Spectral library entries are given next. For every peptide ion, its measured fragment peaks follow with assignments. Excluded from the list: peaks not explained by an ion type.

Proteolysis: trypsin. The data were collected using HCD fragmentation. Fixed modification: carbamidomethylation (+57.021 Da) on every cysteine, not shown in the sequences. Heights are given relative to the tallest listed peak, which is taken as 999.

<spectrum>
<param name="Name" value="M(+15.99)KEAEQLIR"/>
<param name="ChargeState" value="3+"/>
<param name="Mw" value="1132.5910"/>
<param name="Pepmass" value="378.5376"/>
<mz>175.1190 288.2028 401.2877 512.3195 529.3463</mz>
<intensity>920 999 826 482 439</intensity>
<ion>"y1" "y2" "y3" "y4-17" "y4"</ion>
</spectrum>
Confidence in the match: 98%

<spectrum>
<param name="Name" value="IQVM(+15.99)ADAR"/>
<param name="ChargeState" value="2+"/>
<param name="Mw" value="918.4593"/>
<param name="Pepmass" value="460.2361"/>
<mz>175.1203 225.1226 242.1497 246.1559 394.6896 432.2197 515.2573 579.2563 614.3247 678.3239 742.3813 789.3530 806.3882</mz>
<intensity>178 222 638 805 202 225 238 321 999 848 153 113 206</intensity>
<ion>"y1" "b2-17" "b2" "y2" "y7-18^2+" "y4" "y5-64" "y5" "y6-64" "y6" "y7-64" "y7-17" "y7"</ion>
</spectrum>
Confidence in the match: 99%

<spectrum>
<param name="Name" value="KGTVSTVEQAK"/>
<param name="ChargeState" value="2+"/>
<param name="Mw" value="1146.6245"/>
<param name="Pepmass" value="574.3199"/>
<mz>129.1025 130.0864 147.1132 186.1241 200.1398 218.1500 258.1099 270.1440 328.1980 329.1832 346.2097 358.2478 386.2391 401.7221 475.2508 556.3115 565.3157 565.8077 673.3915 675.3698 762.4006 802.4306 861.4734 912.4796 913.4554 930.4874 962.5167 983.5186 1001.5273 1019.5385</mz>
<intensity>999 158 289 204 57 233 37 37 55 103 133 41 97 40 206 53 423 444 132 134 663 166 181 47 34 200 213 41 156 750</intensity>
<ion>"y1-18" "y1-17" "y1" "b2" "y2-18" "y2" "int(EQ)" "b3-17" "y3-18" "y3-17" "y3" "a4" "b4" "b8^2+" "y4" "b6-18" "parent-18^2+" "parent-17^2+" "b7" "y6" "y7" "b8" "y8" "b9-18" "b9-17" "b9" "y9" "b10-18" "b10" "y10"</ion>
</spectrum>
Confidence in the match: 99%

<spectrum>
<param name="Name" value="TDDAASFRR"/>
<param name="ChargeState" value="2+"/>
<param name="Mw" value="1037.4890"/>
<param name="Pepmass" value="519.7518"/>
<mz>175.1189 187.0709 189.0873 217.0819 283.1635 302.0969 314.0984 318.6808 332.1085 354.2009 403.1446 403.1968 411.7142 461.2617 469.2281 510.7447 511.2401 548.2943 565.3211 619.3306 636.3613 690.3721 805.3939 822.4271 864.3820 920.4305</mz>
<intensity>285 46 92 133 38 21 35 50 198 999 53 23 937 38 82 156 54 154 75 192 40 74 133 34 90 60</intensity>
<ion>"y1" "int(DA)" "a2" "b2" "y4^2+" "int(DDA)" "b3-18" "y5^2+" "b3" "y6^2+" "b4" "y7-17^2+" "y7^2+" "y3-17" "y8^2+" "parent-18^2+" "parent-17^2+" "y4-17" "y4" "y5-17" "y5" "y6-17" "y7-17" "y7" "b8" "y8-17"</ion>
</spectrum>
Confidence in the match: 99%

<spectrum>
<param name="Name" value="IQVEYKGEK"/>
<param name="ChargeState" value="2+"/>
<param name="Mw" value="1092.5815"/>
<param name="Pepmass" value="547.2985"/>
<mz>129.1022 130.0863 136.0755 147.1126 214.1548 225.1230 229.1179 242.1495 292.1651 333.1749 341.2181 426.7265 461.2713 481.7508 482.2427 490.7543 624.3333 735.3634 753.3782 852.4456 963.4742 980.5076</mz>
<intensity>308 58 56 129 23 173 42 462 68 77 37 37 79 178 286 83 157 53 290 999 127 96</intensity>
<ion>"y1-18" "y1-17" "immonium Y" "y1" "a2" "b2-17" "int(VE)" "b2" "int(YK)" "y3" "b3" "y7^2+" "y4" "y8-18^2+" "y8-17^2+" "y8^2+" "y5" "y6-18" "y6" "y7" "y8-17" "y8"</ion>
</spectrum>
Confidence in the match: 99%